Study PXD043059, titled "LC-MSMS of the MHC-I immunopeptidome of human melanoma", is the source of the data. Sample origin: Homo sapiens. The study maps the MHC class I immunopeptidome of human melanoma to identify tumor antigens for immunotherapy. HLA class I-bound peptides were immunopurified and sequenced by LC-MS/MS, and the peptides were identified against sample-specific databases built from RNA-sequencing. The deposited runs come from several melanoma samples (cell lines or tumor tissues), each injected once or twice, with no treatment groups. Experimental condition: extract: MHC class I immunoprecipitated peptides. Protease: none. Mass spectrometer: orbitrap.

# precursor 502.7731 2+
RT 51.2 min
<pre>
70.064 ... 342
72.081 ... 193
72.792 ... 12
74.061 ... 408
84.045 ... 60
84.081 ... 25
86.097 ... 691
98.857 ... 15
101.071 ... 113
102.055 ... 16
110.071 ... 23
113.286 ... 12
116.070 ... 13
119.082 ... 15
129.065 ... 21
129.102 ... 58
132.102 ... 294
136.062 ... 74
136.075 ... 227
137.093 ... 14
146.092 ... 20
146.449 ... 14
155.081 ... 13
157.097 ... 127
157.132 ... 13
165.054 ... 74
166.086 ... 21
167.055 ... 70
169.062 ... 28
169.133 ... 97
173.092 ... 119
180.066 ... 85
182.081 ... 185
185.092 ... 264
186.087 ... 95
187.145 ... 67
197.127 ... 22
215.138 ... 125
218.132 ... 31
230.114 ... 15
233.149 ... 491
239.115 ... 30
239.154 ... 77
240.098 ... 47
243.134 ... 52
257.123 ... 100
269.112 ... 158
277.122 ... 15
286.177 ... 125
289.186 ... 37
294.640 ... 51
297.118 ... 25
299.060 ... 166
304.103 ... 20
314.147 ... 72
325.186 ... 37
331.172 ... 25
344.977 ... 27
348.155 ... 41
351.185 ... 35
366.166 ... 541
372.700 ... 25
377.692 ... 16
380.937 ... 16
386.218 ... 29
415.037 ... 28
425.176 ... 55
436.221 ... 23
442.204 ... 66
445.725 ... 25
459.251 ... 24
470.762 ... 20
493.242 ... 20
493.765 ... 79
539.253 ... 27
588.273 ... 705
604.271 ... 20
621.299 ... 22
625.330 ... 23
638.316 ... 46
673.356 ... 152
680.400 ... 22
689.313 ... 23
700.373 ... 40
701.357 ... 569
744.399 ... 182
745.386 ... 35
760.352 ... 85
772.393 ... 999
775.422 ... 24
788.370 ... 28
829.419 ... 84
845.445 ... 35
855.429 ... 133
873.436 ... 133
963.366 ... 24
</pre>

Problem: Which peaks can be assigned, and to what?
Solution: 132.102 -> y1, 233.149 -> y2, 775.422 -> y7, 230.114 -> b2, 386.218 -> b3, 588.273 -> b5, 294.640 -> b5++, 701.357 -> b6, 351.185 -> b6++, 772.393 -> b7, 873.436 -> b8, 215.138 -> y2-H2O, 286.177 -> y3-H2O, 377.692 -> b7-H2O++, 855.429 -> b8-H2O, 74.061 -> a1, 744.399 -> a7, 845.445 -> a8, 493.765 -> precursor-H2O++, 155.081 -> internal AT-H2O, 173.092 -> internal AT, 84.045 -> Imm-Q-NH3, 86.097 -> Imm-L/I, 101.071 -> Imm-Q

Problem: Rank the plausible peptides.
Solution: TQRSDIATL, 99%
Another precursor seems to contribute: GQQQPVPSY, charge 2, m/z 502.25; its peaks: 182.081 -> y1, 186.087 -> b2, 269.112 -> y2, 314.147 -> b3, 366.166 -> y3, 442.204 -> b4, 539.253 -> b5